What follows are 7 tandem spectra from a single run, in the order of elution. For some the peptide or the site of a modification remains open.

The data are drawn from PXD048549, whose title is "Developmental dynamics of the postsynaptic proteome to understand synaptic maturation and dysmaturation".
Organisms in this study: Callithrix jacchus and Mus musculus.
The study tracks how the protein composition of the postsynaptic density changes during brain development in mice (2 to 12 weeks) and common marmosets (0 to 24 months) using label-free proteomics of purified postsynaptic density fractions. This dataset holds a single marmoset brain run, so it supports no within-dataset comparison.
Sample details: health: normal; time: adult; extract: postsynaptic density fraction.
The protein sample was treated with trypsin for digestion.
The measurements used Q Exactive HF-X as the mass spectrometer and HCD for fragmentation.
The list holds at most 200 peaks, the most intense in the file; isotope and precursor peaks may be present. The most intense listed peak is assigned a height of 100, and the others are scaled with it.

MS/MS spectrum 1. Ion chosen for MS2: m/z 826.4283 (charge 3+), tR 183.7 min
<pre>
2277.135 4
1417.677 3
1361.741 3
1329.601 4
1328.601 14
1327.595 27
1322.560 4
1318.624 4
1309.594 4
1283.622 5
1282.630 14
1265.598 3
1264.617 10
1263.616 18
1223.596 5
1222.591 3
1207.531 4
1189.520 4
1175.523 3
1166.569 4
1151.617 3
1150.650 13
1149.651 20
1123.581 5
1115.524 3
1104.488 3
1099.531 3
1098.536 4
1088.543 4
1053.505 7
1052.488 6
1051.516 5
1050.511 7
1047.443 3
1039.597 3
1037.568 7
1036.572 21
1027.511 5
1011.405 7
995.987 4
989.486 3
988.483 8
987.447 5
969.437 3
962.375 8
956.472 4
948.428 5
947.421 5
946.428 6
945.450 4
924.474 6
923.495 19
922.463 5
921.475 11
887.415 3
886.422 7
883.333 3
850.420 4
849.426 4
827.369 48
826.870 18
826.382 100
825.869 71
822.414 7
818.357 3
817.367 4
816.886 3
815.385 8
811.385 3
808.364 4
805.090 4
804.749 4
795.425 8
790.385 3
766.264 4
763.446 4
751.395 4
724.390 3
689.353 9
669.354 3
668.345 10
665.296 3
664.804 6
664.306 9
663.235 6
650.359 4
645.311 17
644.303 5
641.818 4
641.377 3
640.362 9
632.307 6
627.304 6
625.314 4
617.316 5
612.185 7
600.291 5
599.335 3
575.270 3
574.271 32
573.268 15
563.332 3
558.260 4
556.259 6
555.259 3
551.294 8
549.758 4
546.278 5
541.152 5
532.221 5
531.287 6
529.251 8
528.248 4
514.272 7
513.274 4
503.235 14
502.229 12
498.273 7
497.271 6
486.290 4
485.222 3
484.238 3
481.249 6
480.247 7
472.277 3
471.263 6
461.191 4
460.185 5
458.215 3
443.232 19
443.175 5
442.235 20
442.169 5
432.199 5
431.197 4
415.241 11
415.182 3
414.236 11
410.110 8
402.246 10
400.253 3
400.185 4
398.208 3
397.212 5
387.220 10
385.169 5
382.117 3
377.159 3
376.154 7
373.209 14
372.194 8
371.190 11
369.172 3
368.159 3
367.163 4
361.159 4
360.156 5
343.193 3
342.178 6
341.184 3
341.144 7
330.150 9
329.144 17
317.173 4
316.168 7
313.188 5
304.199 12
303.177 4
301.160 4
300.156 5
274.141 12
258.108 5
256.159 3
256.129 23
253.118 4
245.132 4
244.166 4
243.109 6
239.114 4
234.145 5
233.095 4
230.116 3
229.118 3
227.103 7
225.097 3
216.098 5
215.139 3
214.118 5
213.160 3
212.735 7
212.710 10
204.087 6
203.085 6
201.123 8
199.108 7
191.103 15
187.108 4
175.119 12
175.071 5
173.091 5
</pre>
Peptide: SSVLVTHAQLLPDQTAM[+15.9949]HEVQR picked at isotope +1
ID confidence: high
Bond coverage: 19 of 21
Fragment assignments:
- 175.071: b2
- 175.119: y1
- 256.129: b3-H2O
- 274.141: b3
- 303.177: y2
- 313.188: int. AQL
- 341.144: int. PDQ
- 387.220: b4
- 402.246: y3
- 485.222: y8-H2O^2+
- 486.290: b5
- 513.274: y4-H2O
- 514.272: y4-NH3
- 531.287: y4
- 549.758: y9-NH3^2+
- 558.260: y9^2+
- 632.307: y11-CH4SO^2+
- 664.306: y11^2+
- 664.804: y11^2+ isotope
- 668.345: y5
- 669.354: y5 isotope
- 724.390: b7
- 795.425: b8
- 815.385: y6
- 822.414: y7-CH4SO
- 886.422: y7
- 923.495: b9
- 945.450: y16^2+
- 969.437: y8-H2O
- 987.447: y8
- 995.987: y17^2+
- 1036.572: b10
- 1037.568: b10 isotope
- 1115.524: y9
- 1149.651: b11
- 1150.650: b11 isotope
- 1151.617: y20^2+
- 1309.594: y11-H2O
- 1327.595: y11
- 1328.601: y11 isotope
- 1329.601: y11 2nd isotope
- 1361.741: b13

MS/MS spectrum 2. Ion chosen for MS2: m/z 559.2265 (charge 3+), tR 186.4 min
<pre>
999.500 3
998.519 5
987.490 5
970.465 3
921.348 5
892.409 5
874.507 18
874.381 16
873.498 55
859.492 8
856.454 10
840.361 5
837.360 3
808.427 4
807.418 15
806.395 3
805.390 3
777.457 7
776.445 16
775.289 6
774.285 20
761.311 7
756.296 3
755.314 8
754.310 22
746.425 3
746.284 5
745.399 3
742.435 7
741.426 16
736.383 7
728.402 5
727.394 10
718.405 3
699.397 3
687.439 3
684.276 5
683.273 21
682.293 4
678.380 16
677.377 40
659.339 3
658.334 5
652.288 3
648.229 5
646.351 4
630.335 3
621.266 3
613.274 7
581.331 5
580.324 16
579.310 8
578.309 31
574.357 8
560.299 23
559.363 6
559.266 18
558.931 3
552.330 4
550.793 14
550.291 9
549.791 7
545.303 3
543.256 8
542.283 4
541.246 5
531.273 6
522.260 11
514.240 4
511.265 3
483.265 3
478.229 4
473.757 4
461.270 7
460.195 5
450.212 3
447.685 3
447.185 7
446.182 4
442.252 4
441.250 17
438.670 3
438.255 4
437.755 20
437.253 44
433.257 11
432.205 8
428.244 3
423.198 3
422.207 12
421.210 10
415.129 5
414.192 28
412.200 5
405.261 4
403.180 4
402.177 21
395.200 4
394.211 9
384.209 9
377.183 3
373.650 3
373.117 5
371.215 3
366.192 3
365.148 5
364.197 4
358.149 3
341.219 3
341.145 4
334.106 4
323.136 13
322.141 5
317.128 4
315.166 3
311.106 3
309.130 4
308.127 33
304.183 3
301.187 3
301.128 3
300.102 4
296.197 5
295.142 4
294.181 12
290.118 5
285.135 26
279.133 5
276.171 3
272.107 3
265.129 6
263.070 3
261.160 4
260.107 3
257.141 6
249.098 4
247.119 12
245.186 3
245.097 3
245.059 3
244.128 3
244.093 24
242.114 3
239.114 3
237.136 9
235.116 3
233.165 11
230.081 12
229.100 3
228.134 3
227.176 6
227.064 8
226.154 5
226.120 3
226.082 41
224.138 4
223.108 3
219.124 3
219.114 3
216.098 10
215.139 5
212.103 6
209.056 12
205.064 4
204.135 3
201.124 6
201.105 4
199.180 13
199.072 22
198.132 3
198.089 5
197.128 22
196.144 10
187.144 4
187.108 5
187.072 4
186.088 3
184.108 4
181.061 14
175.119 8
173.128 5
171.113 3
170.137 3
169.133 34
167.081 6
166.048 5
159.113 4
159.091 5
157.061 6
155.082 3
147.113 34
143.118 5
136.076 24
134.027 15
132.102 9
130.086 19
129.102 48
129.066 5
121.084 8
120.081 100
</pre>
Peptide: TYHPNC[+58.0055]FAC[+58.0055]TIC[+58.0055]K picked at isotope +1
ID confidence: high
Bond coverage: 9 of 12
Fragment assignments:
- 120.081: F immonium
- 121.084: F immonium isotope
- 129.102: y1-H2O
- 130.086: y1-NH3
- 136.076: Y immonium
- 147.113: y1
- 290.118: y2-H2O
- 308.127: y2
- 309.130: y2 isotope
- 334.106: int. AC[+58.0055]T
- 373.117: int. PNC[+58.0055]
- 402.177: b3
- 403.180: b3 isotope
- 421.210: y3
- 522.260: y4
- 613.274: b5
- 683.273: y5
- 684.276: y5 isotope
- 754.310: y6
- 755.314: y6 isotope
- 774.285: b6
- 775.289: b6 isotope
- 921.348: b7

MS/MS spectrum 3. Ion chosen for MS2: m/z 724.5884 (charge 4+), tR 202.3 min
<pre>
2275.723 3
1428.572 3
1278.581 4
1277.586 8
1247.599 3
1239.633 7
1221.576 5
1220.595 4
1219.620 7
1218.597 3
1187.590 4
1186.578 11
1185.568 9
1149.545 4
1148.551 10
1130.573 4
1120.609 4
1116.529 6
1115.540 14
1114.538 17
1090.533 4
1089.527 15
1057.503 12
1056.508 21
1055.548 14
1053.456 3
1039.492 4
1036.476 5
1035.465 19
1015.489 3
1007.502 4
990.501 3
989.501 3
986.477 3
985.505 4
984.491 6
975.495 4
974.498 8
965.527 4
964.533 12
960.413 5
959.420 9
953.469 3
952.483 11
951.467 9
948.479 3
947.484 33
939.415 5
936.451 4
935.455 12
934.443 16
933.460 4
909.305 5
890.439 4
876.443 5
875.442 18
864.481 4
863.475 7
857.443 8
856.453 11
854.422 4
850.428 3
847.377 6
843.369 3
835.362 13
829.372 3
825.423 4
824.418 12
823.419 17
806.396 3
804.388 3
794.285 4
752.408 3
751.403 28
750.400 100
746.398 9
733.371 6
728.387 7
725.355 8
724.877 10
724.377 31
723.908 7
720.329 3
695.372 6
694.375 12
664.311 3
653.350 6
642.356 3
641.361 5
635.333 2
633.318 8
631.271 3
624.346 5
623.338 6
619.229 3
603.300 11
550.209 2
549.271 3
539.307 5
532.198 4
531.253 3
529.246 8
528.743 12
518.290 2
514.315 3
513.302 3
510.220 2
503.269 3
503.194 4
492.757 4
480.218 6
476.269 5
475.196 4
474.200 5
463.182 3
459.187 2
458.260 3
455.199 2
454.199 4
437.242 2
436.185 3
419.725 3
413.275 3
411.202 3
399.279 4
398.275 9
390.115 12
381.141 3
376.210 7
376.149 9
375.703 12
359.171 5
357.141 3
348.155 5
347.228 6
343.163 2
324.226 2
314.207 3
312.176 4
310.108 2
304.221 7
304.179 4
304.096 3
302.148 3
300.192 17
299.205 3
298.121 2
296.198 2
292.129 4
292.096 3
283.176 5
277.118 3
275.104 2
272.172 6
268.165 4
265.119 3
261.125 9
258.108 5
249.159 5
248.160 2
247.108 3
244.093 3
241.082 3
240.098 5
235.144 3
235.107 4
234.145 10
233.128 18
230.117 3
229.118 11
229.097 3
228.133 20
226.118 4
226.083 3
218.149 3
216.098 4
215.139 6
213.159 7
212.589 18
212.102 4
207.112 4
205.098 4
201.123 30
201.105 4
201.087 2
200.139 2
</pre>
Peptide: LDPC[+58.0055]DSSEDDKEYVGFATLPNQVHR picked at isotope +2
ID confidence: fairly high
Bond coverage: 8 of 24
Fragment assignments:
- 201.123: a2
- 229.118: b2
- 312.176: y2
- 375.703: y6^2+
- 518.290: y9^2+
- 539.307: y4
- 653.350: y5
- 733.371: y6-NH3
- 750.400: y6
- 751.403: y6 isotope
- 752.408: y6 2nd isotope
- 863.475: y7
- 864.481: y7 isotope
- 964.533: y8
- 986.477: y17-NH3^2+

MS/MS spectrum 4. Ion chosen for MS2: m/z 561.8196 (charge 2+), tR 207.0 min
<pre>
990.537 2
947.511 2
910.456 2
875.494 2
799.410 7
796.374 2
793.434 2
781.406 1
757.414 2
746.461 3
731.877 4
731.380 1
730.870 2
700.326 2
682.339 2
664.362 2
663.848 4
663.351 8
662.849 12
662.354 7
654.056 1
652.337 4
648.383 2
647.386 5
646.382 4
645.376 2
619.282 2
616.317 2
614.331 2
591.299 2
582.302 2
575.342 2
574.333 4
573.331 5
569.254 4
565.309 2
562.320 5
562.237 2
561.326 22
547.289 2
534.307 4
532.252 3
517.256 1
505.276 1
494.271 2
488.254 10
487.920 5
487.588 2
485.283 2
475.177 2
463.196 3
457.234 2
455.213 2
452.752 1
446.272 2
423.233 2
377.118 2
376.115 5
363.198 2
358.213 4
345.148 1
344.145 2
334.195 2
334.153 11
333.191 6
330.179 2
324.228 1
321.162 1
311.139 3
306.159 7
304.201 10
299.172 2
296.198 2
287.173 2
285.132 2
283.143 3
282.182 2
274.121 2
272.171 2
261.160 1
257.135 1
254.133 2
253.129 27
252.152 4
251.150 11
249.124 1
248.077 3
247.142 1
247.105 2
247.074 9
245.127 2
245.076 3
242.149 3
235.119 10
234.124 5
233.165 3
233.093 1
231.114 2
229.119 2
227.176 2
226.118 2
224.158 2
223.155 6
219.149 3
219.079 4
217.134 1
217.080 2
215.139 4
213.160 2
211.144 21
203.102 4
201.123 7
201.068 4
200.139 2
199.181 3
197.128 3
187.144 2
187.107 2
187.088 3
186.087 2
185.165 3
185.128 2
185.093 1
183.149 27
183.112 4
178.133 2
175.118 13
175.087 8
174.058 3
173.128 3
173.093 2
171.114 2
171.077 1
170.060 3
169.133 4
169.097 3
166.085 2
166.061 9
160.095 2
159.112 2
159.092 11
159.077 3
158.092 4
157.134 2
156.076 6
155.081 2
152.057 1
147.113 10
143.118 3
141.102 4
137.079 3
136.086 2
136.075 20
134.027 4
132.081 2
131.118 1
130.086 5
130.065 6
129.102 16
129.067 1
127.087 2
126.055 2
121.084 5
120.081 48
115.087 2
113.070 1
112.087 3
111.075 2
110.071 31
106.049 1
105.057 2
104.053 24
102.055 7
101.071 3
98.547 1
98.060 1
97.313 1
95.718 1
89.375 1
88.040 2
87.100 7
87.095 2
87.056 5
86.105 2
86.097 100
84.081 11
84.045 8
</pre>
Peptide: IPIFSAAGLPH
ID confidence: medium
Fragment assignments:
- 86.097: L/I immonium
- 110.071: H immonium
- 111.075: H immonium isotope
- 120.081: F immonium
- 121.084: F immonium isotope
- 156.076: y1
- 183.149: a2
- 211.144: b2
- 235.119: y2-H2O
- 242.149: int. AGL
- 253.129: y2
- 254.133: y2 isotope
- 324.228: b3
- 358.213: int. PIF
- 423.233: y4
- 494.271: y5
- 505.276: y10^2+
- 565.309: y6
- 652.337: y7
- 799.410: y8

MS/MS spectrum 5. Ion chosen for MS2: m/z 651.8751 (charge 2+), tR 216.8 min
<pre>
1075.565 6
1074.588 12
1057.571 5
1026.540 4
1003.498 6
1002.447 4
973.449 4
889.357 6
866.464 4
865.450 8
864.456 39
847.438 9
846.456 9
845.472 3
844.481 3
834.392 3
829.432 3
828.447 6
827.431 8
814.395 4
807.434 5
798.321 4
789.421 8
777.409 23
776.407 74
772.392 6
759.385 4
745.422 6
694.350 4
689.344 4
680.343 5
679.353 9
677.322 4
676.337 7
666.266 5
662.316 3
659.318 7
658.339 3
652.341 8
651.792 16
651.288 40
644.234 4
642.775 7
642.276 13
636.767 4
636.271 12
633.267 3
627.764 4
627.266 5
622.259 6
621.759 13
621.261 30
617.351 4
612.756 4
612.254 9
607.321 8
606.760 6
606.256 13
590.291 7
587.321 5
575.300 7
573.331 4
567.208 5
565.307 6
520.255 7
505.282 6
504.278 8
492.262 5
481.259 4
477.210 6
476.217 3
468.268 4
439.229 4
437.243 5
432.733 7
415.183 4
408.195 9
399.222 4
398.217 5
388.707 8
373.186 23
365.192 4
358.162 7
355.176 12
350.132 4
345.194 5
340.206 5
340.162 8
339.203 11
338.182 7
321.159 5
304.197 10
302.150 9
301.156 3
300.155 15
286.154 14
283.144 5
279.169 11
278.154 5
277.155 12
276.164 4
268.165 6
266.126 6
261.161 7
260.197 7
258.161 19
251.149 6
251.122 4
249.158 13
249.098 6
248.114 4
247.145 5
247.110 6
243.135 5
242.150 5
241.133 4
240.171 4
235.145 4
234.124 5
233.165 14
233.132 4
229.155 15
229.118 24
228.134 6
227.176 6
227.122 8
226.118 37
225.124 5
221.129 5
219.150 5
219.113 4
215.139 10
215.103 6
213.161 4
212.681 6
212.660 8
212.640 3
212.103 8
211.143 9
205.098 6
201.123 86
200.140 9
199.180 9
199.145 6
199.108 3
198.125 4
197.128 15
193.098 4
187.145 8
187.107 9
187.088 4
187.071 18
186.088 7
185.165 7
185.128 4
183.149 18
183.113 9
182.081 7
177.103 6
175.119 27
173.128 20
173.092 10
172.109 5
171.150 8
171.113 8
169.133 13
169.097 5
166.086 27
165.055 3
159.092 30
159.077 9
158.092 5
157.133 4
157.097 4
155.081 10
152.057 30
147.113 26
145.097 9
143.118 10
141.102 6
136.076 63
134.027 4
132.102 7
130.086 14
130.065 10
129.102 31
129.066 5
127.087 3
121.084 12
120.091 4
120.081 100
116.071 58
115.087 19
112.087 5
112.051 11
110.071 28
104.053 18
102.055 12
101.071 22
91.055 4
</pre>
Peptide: QHVELSLGPLLP
ID confidence: medium
Fragment assignments:
- 101.071: a1
- 102.055: E immonium
- 110.071: H immonium
- 116.071: y1
- 211.143: y2-H2O
- 229.155: y2
- 249.098: b2-NH3
- 266.126: b2
- 365.192: b3
- 432.733: b8^2+
- 477.210: b4-NH3
- 481.259: b9^2+
- 590.291: b5-NH3
- 607.321: b5
- 676.337: b6-H2O
- 677.322: b6-NH3
- 694.350: b6
- 789.421: b7-H2O
- 807.434: b7
- 847.438: b8-NH3
- 864.456: b8
- 1057.571: b10-NH3
- 1074.588: b10

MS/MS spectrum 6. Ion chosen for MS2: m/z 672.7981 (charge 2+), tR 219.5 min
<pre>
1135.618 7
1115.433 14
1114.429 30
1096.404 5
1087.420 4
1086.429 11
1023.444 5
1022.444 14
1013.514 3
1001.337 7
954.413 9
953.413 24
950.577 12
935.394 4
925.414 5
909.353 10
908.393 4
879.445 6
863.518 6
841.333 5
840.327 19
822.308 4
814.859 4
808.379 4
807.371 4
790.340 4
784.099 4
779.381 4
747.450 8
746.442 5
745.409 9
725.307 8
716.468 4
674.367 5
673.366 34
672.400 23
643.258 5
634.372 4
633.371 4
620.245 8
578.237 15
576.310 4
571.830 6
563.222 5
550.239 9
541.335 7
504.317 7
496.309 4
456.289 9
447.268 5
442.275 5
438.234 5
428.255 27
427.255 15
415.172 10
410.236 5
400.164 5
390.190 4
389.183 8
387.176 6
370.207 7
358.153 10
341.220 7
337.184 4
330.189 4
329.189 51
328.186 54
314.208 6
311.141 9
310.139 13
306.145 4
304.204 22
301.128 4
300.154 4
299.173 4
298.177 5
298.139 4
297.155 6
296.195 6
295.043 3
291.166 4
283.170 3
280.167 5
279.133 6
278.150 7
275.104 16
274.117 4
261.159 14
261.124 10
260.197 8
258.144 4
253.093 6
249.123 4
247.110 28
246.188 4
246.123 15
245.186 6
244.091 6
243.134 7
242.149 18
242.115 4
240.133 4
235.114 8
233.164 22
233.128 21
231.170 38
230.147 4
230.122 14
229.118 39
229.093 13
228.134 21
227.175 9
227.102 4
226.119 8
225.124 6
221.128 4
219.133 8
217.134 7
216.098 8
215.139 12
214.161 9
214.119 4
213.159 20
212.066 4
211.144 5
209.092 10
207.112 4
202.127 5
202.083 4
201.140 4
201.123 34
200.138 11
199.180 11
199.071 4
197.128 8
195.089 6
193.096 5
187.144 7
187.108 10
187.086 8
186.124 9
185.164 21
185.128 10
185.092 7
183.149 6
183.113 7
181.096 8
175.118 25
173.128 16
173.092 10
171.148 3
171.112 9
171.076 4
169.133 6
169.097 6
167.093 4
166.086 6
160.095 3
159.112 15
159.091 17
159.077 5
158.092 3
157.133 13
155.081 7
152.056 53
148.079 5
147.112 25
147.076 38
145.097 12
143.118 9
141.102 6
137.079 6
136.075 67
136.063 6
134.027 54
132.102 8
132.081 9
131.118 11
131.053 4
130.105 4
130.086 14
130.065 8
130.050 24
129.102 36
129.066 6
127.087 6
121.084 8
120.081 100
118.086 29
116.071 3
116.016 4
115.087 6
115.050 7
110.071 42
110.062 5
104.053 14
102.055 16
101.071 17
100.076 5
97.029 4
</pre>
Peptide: GYGHYFDLC[+58.0055]LV
ID confidence: fairly high
Bond coverage: 7 of 10
Fragment assignments:
- 100.076: y1-H2O
- 110.071: H immonium
- 118.086: y1
- 120.081: F immonium
- 121.084: F immonium isotope
- 136.075: Y immonium
- 137.079: Y immonium isotope
- 193.096: a2
- 213.159: y2-H2O
- 231.170: y2
- 358.153: int. YGH
- 387.176: a4
- 415.172: b4
- 550.239: a5
- 563.222: int. HYFD
- 578.237: b5
- 725.307: b6
- 840.327: b7
- 841.333: b7 isotope
- 925.414: a8
- 935.394: b8-H2O
- 953.413: b8
- 954.413: b8 isotope
- 1086.429: a9
- 1114.429: b9
- 1115.433: b9 isotope

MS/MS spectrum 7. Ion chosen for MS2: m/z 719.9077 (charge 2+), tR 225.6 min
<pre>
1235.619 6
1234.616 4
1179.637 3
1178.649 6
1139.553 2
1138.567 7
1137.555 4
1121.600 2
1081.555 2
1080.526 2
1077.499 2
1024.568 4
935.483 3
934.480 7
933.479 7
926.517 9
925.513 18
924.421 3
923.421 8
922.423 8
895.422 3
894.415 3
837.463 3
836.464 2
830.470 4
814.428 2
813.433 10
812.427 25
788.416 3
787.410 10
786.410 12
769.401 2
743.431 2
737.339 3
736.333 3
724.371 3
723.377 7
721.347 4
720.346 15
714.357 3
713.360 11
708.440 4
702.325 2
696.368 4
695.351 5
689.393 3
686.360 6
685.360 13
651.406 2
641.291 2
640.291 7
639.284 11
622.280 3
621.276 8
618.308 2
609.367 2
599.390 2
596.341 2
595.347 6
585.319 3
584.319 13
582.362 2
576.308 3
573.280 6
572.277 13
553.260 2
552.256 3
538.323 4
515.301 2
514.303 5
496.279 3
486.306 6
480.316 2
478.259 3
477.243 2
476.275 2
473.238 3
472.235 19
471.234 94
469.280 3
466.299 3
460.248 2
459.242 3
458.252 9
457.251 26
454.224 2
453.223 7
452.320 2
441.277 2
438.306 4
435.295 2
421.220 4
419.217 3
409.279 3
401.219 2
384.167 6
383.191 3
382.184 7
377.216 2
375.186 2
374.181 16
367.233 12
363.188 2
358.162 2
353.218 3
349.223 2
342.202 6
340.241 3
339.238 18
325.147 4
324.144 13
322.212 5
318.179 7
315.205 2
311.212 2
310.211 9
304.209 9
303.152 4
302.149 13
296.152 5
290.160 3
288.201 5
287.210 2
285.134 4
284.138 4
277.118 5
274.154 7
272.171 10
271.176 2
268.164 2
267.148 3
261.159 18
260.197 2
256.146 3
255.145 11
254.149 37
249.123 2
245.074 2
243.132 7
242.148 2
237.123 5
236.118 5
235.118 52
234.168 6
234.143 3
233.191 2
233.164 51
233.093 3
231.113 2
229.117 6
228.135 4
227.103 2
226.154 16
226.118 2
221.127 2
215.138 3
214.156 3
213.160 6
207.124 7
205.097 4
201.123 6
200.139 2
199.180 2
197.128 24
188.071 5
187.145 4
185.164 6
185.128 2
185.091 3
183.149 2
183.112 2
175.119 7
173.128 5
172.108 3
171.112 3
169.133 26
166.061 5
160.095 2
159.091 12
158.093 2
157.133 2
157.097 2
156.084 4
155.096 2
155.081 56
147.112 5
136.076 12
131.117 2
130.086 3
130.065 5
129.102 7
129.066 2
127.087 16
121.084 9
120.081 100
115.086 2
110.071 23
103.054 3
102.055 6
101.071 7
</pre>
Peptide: FLGPVIVEIPHFA
ID confidence: high
Bond coverage: 9 of 12
Fragment assignments:
- 102.055: E immonium
- 110.071: H immonium
- 120.081: F immonium
- 121.084: F immonium isotope
- 233.164: a2
- 234.168: a2 isotope
- 254.149: int. GPV
- 261.159: b2
- 268.164: int. LGP
- 310.211: int. PVI
- 311.212: int. PVI isotope
- 318.179: b3
- 342.202: int. IVE
- 367.233: int. LGPV
- 374.181: y3
- 375.186: y3 isotope
- 382.184: int. PHF
- 383.191: int. PHF isotope
- 409.279: int. PVIV
- 453.223: y4-H2O
- 454.224: y4-H2O isotope
- 471.234: y4
- 472.235: y4 isotope
- 473.238: y4 2nd isotope
- 477.243: int. EIPH
- 486.306: a5
- 514.303: b5
- 538.323: int. PVIVE
- 584.319: y5
- 585.319: y5 isotope
- 609.367: b6-H2O
- 651.406: int. PVIVEI
- 695.351: y6-H2O
- 708.440: b7-H2O
- 713.360: y6
- 714.357: y6 isotope
- 812.427: y7
- 813.433: y7 isotope
- 925.513: y8
- 926.517: y8 isotope
- 1024.568: y9
- 1178.649: y11